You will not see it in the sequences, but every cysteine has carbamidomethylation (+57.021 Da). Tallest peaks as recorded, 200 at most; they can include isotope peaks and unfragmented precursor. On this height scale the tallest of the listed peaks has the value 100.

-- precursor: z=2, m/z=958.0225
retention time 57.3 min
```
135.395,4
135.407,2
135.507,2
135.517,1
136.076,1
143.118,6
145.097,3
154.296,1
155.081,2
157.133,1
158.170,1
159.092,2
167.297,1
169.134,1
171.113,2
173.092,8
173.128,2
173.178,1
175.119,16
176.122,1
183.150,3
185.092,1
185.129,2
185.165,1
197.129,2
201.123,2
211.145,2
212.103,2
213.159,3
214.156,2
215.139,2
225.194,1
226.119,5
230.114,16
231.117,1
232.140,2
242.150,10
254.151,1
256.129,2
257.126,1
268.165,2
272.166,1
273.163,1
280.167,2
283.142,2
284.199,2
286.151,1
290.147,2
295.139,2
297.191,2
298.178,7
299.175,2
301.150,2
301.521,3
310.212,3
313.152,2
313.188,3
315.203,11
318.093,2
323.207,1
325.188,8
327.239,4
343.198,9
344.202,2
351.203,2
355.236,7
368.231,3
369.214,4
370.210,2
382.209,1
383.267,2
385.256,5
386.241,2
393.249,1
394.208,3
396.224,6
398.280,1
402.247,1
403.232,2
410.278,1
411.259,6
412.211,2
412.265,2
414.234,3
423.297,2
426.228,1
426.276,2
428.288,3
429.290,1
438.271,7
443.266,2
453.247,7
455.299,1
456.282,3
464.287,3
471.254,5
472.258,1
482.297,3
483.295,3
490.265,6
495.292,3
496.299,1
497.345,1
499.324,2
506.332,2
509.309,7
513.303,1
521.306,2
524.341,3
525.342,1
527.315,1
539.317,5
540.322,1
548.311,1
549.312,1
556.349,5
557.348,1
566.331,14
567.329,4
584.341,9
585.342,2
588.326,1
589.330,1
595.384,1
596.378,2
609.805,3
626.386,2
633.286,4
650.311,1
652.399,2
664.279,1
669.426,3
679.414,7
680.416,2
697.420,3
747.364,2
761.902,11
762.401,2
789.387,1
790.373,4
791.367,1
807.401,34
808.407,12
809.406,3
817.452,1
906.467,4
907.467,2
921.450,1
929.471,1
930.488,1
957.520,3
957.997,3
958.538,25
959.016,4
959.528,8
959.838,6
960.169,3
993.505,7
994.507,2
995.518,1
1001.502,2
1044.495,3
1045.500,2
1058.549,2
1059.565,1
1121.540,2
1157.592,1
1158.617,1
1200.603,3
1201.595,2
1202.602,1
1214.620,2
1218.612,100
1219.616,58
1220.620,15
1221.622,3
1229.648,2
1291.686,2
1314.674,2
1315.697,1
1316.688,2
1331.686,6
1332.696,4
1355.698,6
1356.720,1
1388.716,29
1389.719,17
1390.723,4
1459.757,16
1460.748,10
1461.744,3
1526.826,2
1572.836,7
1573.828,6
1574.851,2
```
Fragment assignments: y1 +R = 175.119, y2 +D = 290.147, y3 +I = 403.232, y4 +S = 490.265, y7 +PGY = 807.401, y8 +V = 906.467, y9 +S = 993.505, y11 +PQ = 1218.612, y11++ = 609.805, y12 +L = 1331.686, y13 +G = 1388.716, y14 +A = 1459.757, y15 +L = 1572.836, b2 +TA = 173.092, b3 +G = 230.114, b4 +I = 343.198, b5 +L = 456.282, b6 +A = 527.315, b7 +G = 584.341, b8 +L = 697.420, y7-H2O = 789.387, y7-NH3 = 790.373, y11-H2O = 1200.603, y12-NH3 = 1314.674, b2-H2O = 155.081, b3-H2O = 212.103, b4-H2O = 325.188, b5-H2O = 438.271, b6-H2O = 509.309, b7-H2O = 566.331, b8-H2O = 679.414, a2 = 145.097, a4 = 315.203, a5 = 428.288, a6 = 499.324, a7 = 556.349, a8 = 669.426, internal GI-CO = 143.118, internal LA-CO = 157.133, internal VP-CO = 169.134, internal GI = 171.113, internal SI-CO = 173.128, internal LP-CO = 183.150, internal LA = 185.129, internal VP = 197.129, internal SI = 201.123, internal LP = 211.145, internal PQ = 226.119, internal AGI = 242.150, internal VPG = 254.151, internal GLP = 268.165, internal GIL = 284.199, internal PQS-H2O = 295.139, internal PQS = 313.152, internal AGIL = 355.236, internal GLPQ = 396.224, internal PGYSID = 633.286, imm(Y) = 136.076, y1 13C = 176.122, b3 13C = 231.117, b4 13C = 344.202, a5 13C = 429.290, a7 13C = 557.348, b7-H2O 13C = 567.329, b7 13C = 585.342, b8-H2O 13C = 680.416, y7 13C = 808.407, y7 13C2 = 809.406, y8 13C = 907.467, y9 13C = 994.507, y9 13C2 = 995.518, y11 13C = 1219.616, y11 13C2 = 1220.620, y11 13C3 = 1221.622, y12 13C = 1332.696, y13 13C = 1389.719, y13 13C2 = 1390.723, y15 13C = 1573.828
Leading candidate: TAGILAGLPQSVPGYSIDR
ID confidence: almost certain
Runners-up: none in contention
PTMs: none
Molecular formula: C85H139N23O27
Precursor error: +4.9 ppm
Matched intensity: 66%
Bonds covered: 14 of 18
Measured neutral mass: 1914.030 Da
Order not shown by the fragments: T1-A2, P9-Q10, P13-Y15

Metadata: Taxonomy: Streptomyces peucetius subsp. caesius. Peptides were produced with trypsin as the protease. Fragment spectra were generated by HCD and measured on Q Exactive HF.